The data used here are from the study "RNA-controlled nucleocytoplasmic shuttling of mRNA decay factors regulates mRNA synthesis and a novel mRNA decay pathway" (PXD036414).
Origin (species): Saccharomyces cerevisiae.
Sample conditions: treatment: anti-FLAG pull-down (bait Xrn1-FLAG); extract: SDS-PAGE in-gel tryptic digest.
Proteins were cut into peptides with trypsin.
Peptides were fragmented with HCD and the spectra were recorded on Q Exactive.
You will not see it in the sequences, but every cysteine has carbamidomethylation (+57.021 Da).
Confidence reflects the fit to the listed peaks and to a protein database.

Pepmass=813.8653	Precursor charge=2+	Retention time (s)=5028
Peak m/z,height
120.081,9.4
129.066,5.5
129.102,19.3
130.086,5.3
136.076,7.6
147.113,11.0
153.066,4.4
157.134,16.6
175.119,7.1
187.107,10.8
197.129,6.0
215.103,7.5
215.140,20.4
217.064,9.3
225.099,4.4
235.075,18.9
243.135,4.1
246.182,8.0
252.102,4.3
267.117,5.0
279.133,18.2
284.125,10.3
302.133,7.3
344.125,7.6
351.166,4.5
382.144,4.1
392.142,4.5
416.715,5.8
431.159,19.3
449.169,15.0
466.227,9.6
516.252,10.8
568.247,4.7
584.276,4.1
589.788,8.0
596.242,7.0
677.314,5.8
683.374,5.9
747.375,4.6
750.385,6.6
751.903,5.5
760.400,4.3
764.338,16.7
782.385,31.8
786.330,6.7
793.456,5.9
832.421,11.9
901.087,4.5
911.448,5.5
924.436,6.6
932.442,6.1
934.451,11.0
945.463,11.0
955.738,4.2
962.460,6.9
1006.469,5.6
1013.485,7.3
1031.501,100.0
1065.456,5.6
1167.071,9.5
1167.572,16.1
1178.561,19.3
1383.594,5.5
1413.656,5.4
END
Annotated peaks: y1 +K = 147.113 | y2 +V = 246.182 | y6 = 677.314 | y7 +S = 764.338 | y9 +GL = 934.451 | y10 +P = 1031.501 | y10^2 = 516.252 | y11 +F = 1178.561 | y11^2 = 589.788 | b2 +DV = 215.103 | b3 +S = 302.133 | b4 +M(+15.99) = 449.169 | b5 +F = 596.242 | y1-H2O = 129.102 | y1-NH3 = 130.086 | y10-H2O = 1013.485 | b3-H2O = 284.125 | b4-H2O = 431.159 | a2 = 187.107 | a5 = 568.247 | int. SM(+15.99)-H2O = 217.064 | int. SM(+15.99) = 235.075 | int. SM(+15.99)F = 382.144 | immonium F = 120.081
Peptide candidates:
#1 DVSM(+15.99)FPGLSNDSDVK 0.90
Mods: oxidation on M4
Calculated monoisotopic mass: 1625.7243 Da
Explained intensity: 52%
Cleavages seen: 9 of 14
From protein: Periodic tryptophan protein 1 (PWP1, P21304)
Residues: 97-111
Precursor neutral mass: 1625.716 Da